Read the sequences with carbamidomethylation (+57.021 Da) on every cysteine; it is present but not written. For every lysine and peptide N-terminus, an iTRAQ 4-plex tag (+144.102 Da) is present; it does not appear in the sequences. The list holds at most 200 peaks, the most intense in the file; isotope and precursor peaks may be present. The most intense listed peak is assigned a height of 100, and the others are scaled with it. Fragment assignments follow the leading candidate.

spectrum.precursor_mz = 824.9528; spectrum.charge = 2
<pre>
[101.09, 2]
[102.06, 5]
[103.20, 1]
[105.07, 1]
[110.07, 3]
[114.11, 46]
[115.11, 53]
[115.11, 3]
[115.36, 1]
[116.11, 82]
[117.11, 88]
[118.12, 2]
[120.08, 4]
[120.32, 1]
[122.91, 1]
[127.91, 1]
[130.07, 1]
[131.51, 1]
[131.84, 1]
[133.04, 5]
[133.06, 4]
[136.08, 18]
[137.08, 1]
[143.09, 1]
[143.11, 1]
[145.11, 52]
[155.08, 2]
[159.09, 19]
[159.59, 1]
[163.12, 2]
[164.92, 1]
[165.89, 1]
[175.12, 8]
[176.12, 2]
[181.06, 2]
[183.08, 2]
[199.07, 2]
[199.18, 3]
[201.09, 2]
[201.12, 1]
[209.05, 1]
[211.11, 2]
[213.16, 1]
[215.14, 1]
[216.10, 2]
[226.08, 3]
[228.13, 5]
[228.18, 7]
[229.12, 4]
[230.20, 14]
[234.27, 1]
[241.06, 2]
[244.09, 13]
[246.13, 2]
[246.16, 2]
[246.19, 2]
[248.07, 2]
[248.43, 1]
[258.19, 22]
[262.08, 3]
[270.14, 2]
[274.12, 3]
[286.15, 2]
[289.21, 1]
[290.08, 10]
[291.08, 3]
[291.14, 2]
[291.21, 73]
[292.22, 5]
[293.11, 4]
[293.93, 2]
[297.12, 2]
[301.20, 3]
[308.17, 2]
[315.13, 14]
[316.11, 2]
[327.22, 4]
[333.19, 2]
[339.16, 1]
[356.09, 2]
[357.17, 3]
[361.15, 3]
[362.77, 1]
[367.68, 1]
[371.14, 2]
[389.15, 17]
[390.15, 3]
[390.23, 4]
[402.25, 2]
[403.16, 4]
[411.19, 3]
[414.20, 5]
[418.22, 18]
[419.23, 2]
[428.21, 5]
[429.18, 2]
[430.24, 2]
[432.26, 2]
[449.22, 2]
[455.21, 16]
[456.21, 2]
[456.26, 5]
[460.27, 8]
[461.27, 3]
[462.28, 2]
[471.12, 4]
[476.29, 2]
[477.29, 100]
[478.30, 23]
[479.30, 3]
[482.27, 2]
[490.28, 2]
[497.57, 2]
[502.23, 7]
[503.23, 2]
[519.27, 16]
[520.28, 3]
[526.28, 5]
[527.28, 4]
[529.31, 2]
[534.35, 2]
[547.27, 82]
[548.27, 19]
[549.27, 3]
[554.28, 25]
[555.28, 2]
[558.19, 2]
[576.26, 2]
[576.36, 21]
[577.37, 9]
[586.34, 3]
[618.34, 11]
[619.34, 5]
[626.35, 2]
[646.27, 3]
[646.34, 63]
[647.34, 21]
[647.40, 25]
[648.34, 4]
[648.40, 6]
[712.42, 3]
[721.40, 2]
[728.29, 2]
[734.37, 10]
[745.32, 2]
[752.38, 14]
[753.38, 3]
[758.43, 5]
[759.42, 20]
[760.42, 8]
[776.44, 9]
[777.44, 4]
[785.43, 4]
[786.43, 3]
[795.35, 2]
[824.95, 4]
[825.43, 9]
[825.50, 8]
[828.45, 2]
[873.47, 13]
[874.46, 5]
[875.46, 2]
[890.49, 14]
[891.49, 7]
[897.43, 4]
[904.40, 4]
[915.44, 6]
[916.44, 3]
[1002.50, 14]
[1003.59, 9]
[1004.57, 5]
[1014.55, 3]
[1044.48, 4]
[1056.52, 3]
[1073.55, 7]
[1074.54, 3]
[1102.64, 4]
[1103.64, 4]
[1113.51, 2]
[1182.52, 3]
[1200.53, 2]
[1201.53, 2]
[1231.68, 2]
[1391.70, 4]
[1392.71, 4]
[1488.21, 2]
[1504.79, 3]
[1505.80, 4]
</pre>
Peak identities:
y(1)	291.21
y(2)	477.29
y(3)	576.36
y(4)	647.40
y(5)	776.44
y(6)	890.49
y(8)	1102.64
y(9)	1231.68
y(10)	1391.70
b(1)	258.19
b(2)	418.22
b(3)	547.27
b(4)	646.34
b(5)	759.42
b(6)	873.47
b(7)	1002.50
b(8)	1073.55
y(2)-NH3	460.27
y(5)-H2O	758.43
b(8)-NH3	1056.52
a(1)	230.20
a(2)	390.23
a(3)	519.27
a(4)	618.34
parent++	824.95
internal-EA-H2O	183.08
internal-EA	201.09
internal-EV-CO	201.12
internal-EV-H2O	211.11
internal-VI	213.16
internal-NE-CO	216.10
internal-NE-H2O	226.08
internal-IN	228.13
internal-EV	229.12
internal-NE	244.09
internal-CE-CO	262.08
internal-VW	286.15
internal-CE	290.08
internal-NEA-H2O	297.12
internal-NEA	315.13
internal-INE-H2O	339.16
internal-INE	357.17
internal-CEV-H2O	371.14
internal-CEV	389.15
internal-NEAV	414.20
internal-INEA	428.21
internal-CEVI	502.23
Imm-E	102.06
Imm-C(cam)	133.04
Imm-W	159.09
cleaved tag	145.11
reporter	114.11
reporter	115.11
reporter	115.11
reporter	116.11
reporter	117.11
reporter M+1	118.12
internal-CE M+1	291.08
y(1) M+1	292.22
internal-CEV M+1	390.15
b(2) M+1	419.23
y(2)-NH3 M+1	461.27
y(2) M+1	478.30
y(2) M+2	479.30
internal-CEVI M+1	503.23
a(3) M+1	520.28
b(3) M+1	548.27
b(3) M+2	549.27
y(3) M+1	577.37
a(4) M+1	619.34
b(4) M+1	647.34
b(4) M+2	648.34
y(4) M+1	648.40
b(5) M+1	760.42
y(5) M+1	777.44
b(6) M+1	874.46
b(6) M+2	875.46
y(6) M+1	891.49
b(8) M+1	1074.54
y(8) M+1	1103.64
y(10) M+1	1392.71
Call: ICEVINEAVWK
Match probability: 99%
Alternatives: none
Chemical formula: C69[13C]6H121N17[15N]2O20S; Calculated monoisotopic mass: 1647.8898 Da; Mass error: +0.8 ppm; Intensity explained: 77%; Bonds covered: 10 of 10; Source protein: Tripeptidyl-peptidase 2 (Tpp2, Q64514); Position in protein: 341-351; Order not shown by the fragments: none

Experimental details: The analysed material came from Mus musculus. The sample: material: sperm; itraq mix: Cmtm4 knockout and wild type. Proteins were cut into peptides with trypsin. Spectra from Q Exactive.